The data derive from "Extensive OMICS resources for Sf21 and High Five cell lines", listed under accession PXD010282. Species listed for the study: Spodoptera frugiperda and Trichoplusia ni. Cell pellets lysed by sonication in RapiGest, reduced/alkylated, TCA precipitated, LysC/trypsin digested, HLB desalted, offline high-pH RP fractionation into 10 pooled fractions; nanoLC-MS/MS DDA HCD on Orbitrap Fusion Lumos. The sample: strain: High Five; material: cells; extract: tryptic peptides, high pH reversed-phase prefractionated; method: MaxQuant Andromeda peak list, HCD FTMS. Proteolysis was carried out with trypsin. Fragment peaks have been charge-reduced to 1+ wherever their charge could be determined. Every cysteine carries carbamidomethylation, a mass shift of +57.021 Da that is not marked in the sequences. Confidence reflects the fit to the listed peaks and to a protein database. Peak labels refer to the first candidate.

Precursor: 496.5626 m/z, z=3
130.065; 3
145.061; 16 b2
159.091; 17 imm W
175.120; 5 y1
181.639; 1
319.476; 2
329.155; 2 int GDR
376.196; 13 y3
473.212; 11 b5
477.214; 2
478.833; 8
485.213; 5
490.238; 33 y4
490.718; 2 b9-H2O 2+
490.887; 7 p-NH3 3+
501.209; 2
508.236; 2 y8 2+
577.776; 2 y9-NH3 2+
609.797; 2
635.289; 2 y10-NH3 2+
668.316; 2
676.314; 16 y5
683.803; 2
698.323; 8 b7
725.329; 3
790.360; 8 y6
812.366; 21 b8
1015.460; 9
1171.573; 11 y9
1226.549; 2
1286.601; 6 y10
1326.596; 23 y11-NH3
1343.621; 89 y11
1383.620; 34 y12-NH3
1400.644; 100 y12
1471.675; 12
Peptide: SGGDRPQNWNSNR 99%
Modifications: none
Calculated mass: 1486.6662 Da
Mass error: -0.1 ppm
Intensity explained: 89%
Neutral mass: 1486.666 Da